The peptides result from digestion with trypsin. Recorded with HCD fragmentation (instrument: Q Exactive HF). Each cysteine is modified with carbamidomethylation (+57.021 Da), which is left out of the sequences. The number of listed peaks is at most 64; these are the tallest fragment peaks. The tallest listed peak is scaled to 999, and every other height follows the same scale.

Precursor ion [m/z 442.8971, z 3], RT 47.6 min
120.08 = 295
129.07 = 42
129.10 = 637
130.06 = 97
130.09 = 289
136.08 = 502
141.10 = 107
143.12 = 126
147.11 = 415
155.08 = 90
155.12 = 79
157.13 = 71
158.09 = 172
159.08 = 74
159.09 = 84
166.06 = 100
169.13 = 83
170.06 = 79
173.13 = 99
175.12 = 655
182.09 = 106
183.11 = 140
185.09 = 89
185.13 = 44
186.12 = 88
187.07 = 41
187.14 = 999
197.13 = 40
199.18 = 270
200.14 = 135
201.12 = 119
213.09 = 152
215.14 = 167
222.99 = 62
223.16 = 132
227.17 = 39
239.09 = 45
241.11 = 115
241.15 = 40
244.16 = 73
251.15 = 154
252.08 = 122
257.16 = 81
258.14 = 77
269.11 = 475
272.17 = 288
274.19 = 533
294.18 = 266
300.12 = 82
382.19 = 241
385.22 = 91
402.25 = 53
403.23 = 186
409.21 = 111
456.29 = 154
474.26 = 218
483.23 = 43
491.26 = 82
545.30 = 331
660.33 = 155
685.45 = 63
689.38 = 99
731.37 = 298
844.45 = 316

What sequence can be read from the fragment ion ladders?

Given a precursor m/z of 442.8971 and a charge of 3+, the neutral mass equals 1325.669 Da.

The y series goes from the C-terminus, and its starting value is water plus a proton (19.018):
y1 175.12: +156.10 = R
y2 274.19: +99.07 = V
y3 403.23: +129.04 = E
y4 474.26: +71.03 = A
y5 545.30: +71.04 = A
y6 660.33: +115.03 = D
y7 731.37: +71.04 = A
y8 844.45: +113.08 = L/I
Difference between MH+ and the last y ion: 482.23 = a gap, not read here

b fragments, read from the N-terminus, starting with one proton (1.007):
b2 215.14: +214.13 = a gap that could be L/I + T
b4 483.23: +268.09 = a gap that could be H + M

Reading, N- to C-terminus: {214.13}{268.09}LADAAEVR (unresolved stretches are given as masses). Read L as L or I.

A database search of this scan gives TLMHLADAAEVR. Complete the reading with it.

The gap of 214.13 is TL, calculated 214.132.
The gap of 268.09 is MH, calculated 268.099.
The peptide's calculated mass is 1325.676 Da.

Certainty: 0.99
Labelled peaks: 158.09 [y1-NH3], 175.12 [y1], 187.14 [a2], 197.13 [b2-H2O], 215.14 [b2], 257.16 [y2-NH3], 274.19 [y2], 382.19 [LMH internal], 385.22 [y3-H2O], 403.23 [y3], 474.26 [y4], 483.23 [b4], 491.26 [y9++], 545.30 [y5], 660.33 [y6], 731.37 [y7], 844.45 [y8]